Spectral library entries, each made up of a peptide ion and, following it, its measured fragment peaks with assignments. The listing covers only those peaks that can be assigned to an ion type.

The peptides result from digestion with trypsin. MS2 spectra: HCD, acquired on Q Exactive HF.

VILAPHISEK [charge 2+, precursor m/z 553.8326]
185.164;100 a2+
86.097;87 immonium L/I
894.502;85 y8+
129.102;82 y1-H2O+
710.380;76 y6+
213.159;68 b2+
781.420;39 y7+
84.081;21 immonium K-NH3
326.242;20 b3+
355.694;19 y6++
235.118;11 int PH
447.753;10 y8++
476.267;10 y4+
613.326;10 y5+
110.071;8 immonium H
185.127;8 int LA
391.210;8 y7++
147.112;7 y1+
504.300;7 y9++
363.187;7 y3+
Match confidence: 99%

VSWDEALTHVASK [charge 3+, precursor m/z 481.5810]
159.091;100 immonium W
1070.541;74 y10+
159.112;67 a2+
642.354;67 y6+
129.102;57 y1-H2O+
246.123;49 int SW-CO
620.299;49 y11-NH3++
672.335;47 y12++
187.108;46 b2+
147.113;46 y1+
826.475;37 y8+
535.774;36 y10++
955.516;35 y9+
755.436;34 y7+
274.118;34 int SW
305.182;32 y3+
130.086;29 y1-NH3+
110.072;28 immonium H
234.145;26 y2+
628.814;25 y11++
404.250;24 y4+
245.078;22 int DE
541.307;20 y5+
Match confidence: 99%